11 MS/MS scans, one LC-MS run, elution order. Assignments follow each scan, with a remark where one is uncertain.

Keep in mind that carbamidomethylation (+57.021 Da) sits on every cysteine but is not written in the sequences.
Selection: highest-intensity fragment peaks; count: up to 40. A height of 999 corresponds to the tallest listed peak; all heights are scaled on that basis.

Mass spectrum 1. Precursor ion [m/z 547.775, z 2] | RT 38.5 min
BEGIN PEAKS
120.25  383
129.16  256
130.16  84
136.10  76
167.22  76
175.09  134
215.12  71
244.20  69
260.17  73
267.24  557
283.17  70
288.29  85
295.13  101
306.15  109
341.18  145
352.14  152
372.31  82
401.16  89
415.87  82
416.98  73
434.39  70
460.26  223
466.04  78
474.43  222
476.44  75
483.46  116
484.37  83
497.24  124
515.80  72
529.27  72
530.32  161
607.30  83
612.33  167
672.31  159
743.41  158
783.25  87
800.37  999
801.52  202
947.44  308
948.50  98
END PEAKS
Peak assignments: 244.20 y2 +PK | 341.18 y3 +P | 497.24 y4 +R | 612.33 y5 +D | 743.41 y6 +M | 372.31 y6^2 | 800.37 y7 +G | 401.16 y7^2 | 947.44 y8 +F | 474.43 y8^2 | 295.13 b2 +FF | 352.14 b3 +G | 129.16 y1-18 | 267.24 a2 | 801.52 y7 13C
Best match: FFGMDRPPK 99%
Intensity explained: 57%

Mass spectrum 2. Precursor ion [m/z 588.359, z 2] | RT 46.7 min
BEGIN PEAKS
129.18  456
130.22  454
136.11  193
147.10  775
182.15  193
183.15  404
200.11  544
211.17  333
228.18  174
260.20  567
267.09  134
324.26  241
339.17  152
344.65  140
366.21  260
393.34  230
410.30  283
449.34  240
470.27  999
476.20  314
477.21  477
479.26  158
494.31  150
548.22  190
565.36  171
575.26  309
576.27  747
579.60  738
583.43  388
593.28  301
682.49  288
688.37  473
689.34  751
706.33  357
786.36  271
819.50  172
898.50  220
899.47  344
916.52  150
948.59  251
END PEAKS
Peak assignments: 147.10 y1 +K | 260.20 y2 +L | 470.27 y4 +PL | 583.43 y5 +L | 682.49 y6 +V | 819.50 y7 +H | 410.30 y7^2 | 948.59 y8 +E | 228.18 b2 +QV | 494.31 b4 +EH | 593.28 b5 +V | 706.33 b6 +L | 916.52 b8 +PL | 129.18 y1-18 | 211.17 b2-17 | 339.17 b3-18 | 476.20 b4-18 | 477.21 b4-17 | 575.26 b5-18 | 576.27 b5-17 | 688.37 b6-18 | 689.34 b6-17 | 786.36 b7-17 | 898.50 b8-18 | 899.47 b8-17 | 200.11 a2 | 565.36 y5-18 or a5 | 579.60 parent-18^2
Best match: QVEHVLPLLK 99%
Intensity explained: 80%

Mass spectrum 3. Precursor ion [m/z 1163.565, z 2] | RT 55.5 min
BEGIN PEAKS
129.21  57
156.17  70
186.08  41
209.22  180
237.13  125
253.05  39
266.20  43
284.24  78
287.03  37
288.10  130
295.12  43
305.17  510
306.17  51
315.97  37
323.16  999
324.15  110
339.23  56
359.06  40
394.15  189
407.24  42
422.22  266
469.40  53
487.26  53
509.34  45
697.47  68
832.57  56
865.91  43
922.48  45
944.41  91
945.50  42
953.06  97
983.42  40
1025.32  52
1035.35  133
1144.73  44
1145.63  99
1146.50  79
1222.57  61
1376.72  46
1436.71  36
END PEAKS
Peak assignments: -
Best match: unknown

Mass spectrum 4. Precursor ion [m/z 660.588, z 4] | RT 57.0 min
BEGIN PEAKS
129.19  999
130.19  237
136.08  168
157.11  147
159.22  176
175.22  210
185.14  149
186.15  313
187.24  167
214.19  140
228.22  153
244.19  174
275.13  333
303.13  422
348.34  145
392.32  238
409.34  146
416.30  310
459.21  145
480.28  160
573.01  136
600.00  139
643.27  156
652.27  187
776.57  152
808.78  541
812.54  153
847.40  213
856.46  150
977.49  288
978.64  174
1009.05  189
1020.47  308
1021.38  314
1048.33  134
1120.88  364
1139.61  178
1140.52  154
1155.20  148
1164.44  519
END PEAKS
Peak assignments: -
Best match: none found

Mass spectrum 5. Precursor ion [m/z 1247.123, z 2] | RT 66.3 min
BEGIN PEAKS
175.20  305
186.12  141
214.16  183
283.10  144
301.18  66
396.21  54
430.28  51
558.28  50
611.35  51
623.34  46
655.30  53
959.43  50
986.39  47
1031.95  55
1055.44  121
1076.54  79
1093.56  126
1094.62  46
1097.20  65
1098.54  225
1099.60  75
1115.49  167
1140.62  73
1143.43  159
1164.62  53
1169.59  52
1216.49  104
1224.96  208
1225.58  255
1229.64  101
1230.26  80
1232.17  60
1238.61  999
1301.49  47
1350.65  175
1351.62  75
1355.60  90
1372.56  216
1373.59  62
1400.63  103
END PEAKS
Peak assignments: 175.20 y1 +R | 430.28 y4 +ALA | 558.28 y5 +Q | 1093.56 y10 | 1164.62 y11 +A | 1350.65 y12 +W | 1097.20 y19^2 | 1140.62 y20^2 +S | 214.16 b2 +NV | 301.18 b3 +S | 1143.43 b10 | 1400.63 b12 +WA | 655.30 y6-17 | 1076.54 y10-17 | 283.10 b3-18 | 396.21 b4-18 | 611.35 b6-18 | 186.12 a2 | 1115.49 a10 | 1372.56 a12 | 1238.61 parent-18^2 | 1094.62 y10 13C | 1351.62 y12 13C
Best match: NVSINTVTYEWAPPVQNQALAR with a sodium ion in place of a proton (+21.982 Da) (unlocalised) 40%

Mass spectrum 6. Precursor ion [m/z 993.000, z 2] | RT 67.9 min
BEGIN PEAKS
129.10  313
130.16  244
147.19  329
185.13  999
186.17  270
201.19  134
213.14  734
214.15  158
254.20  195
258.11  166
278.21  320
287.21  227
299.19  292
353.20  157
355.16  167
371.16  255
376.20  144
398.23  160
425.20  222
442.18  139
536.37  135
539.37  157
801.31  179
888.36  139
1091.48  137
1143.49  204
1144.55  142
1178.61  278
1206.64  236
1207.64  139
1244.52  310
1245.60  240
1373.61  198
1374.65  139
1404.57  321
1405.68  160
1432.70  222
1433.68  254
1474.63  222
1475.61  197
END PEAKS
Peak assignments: -
Best match: no peptide assigned

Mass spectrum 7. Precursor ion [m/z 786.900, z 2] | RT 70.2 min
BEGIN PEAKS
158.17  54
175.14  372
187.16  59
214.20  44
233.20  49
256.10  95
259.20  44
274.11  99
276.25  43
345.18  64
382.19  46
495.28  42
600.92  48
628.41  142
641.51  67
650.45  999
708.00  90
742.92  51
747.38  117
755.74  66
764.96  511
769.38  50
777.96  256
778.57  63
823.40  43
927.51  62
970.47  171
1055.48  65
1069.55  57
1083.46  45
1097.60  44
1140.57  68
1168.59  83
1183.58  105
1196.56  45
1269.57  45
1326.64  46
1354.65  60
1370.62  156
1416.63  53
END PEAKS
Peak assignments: -
Best match: not identified

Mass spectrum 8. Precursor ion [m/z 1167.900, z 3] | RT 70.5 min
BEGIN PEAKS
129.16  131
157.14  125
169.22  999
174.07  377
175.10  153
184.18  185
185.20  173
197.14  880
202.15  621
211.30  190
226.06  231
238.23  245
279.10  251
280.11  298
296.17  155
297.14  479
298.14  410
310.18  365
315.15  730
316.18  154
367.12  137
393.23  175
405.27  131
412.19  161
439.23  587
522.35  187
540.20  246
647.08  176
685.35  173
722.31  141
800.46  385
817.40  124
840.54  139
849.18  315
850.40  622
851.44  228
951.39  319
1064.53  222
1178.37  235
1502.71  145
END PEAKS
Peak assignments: 850.40 y7 | 951.39 y8 +T | 1064.53 y9 +L | 647.08 y11^2 +NN | 1502.71 y13 +PL | 800.46 y14^2 +P | 849.18 y15^2 +P | 202.15 b2 +NS | 315.15 b3 +L | 412.19 b4 +P | 129.16 y1-18 | 297.14 b3-18 | 174.07 a2 | 851.44 y7 13C
Best match: NSLPVPVLETYNTCDTPPPLNNLTPYRDDGK selected as M+1 70% / NSLPVPVLETYN[Deamidated]TCDTPPPLNNLTPYRDDGK 15%

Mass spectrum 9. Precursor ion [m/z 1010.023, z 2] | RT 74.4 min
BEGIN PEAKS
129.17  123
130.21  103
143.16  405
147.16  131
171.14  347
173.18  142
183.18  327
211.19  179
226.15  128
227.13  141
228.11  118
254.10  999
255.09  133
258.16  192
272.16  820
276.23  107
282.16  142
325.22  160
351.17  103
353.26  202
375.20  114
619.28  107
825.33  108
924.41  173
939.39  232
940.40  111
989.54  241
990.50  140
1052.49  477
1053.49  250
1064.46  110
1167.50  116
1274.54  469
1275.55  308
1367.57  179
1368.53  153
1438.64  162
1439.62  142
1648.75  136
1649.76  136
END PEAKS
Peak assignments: 147.16 y1 +K | 276.23 y2 +E | 375.20 y3 +V | 1167.50 y10 | 1367.57 y12 +SI | 1438.64 y13 +A | 1648.75 y15 +PI | 171.14 b2 +GL | 272.16 b3 +T | 989.54 b10 | 129.17 y1-18 | 258.16 y2-18 | 254.10 b3-18 | 353.26 b4-18 | 143.16 a2 | 990.50 b10 13C | 1368.53 y12 13C | 1439.62 y13 13C | 1649.76 y15 13C
Best match: GLTVPIASIDIPSGWDVEK plus a sodium ion in place of a proton (+21.982 Da), site not determined 90%

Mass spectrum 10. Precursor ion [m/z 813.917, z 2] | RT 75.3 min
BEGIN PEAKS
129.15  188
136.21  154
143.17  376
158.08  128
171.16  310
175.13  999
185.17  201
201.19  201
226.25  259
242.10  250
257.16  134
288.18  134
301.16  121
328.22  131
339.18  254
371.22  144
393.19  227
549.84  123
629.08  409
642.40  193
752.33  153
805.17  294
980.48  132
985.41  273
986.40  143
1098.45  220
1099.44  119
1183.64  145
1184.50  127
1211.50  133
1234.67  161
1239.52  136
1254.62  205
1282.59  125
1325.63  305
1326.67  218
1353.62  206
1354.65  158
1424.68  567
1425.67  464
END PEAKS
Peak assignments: 175.13 y1 +R | 642.40 y6 | 1234.67 y11 | 171.16 b2 +AV | 242.10 b3 +A | 393.19 b4 +E[Cation:Na] | 985.41 b9 | 1098.45 b10 +L | 1211.50 b11 +L | 1282.59 b12 +A | 1353.62 b13 +A | 158.08 y1-17 | 257.16 y2-17 | 328.22 y3-17 | 143.17 a2 | 1254.62 a12 | 1325.63 a13 | 1424.68 a14 | 805.17 parent-18^2 | 986.40 b9 13C | 1099.44 b10 13C | 1354.65 b13 13C
Best match: AVAEMQFGELLAAVR with a sodium ion in place of a proton (+21.982 Da); the site is not settled 90%

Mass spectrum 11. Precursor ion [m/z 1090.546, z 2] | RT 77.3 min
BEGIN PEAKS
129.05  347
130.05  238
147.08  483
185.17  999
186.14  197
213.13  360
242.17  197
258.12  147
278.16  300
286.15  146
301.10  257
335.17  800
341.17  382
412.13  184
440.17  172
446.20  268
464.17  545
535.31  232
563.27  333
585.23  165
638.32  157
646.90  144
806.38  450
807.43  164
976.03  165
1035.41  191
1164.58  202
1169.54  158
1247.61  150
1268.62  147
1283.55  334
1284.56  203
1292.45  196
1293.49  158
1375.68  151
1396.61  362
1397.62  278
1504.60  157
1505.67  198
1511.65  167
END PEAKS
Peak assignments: -
Best match: none found

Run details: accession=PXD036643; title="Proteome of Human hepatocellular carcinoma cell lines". The sample was sourced from Homo sapiens. Cells lysed in T-PER with sonication, FASP trypsin digestion, high-pH reversed-phase tip fractionation into six fractions; nanoLC C18 80-min gradient on Orbitrap Fusion Lumos, DDA with HCD and ion-trap MS2. Sample conditions: run type: fraction series; strain: HCCLM3; material: cultured cells; health: hepatocellular carcinoma; medium: DMEM with 10% fetal bovine serum; extract: whole-cell lysate tryptic peptides, high-pH reversed-phase fractionated; fraction: 6. The proteins were cleaved with trypsin. Precursor fragmentation: HCD. Fragment masses are of low resolution, good to about 0.5 m/z.